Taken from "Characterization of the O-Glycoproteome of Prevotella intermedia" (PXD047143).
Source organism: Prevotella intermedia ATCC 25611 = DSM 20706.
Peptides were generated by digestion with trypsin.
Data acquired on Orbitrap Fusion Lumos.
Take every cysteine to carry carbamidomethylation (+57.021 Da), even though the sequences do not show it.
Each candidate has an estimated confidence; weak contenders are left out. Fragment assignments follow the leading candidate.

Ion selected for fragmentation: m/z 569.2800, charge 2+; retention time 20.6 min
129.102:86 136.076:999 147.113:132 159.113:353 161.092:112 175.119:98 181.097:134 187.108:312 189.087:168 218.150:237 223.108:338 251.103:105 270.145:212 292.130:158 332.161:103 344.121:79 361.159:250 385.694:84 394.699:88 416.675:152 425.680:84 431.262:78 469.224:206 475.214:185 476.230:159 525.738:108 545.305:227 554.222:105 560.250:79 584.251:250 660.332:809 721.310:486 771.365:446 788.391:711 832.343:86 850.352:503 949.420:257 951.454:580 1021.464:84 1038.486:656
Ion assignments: 129.102 y1-H2O; 136.076 imm(Y); 147.113 y1; 159.113 a2; 187.108 b2; 218.150 y2; 223.108 internal SY-CO; 251.103 internal SY; 292.130 internal YQ; 332.161 b3-H2O; 344.121 internal DNN; 385.694 y7-H2O²⁺; 394.699 y7²⁺; 431.262 y4; 476.230 y8²⁺; 545.305 y5; 660.332 y6; 771.365 y7-NH3; 788.391 y7; 951.454 y8; 1021.464 y9-NH3; 1038.486 y9
Peptide call: VSYQDNNVAK - almost certain, 99%
Modified residues: none
Calculated monoisotopic mass: 1136.5462 Da
Precursor mass error: -0.7 ppm
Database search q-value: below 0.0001
Residues the ladder does not order: N7-V8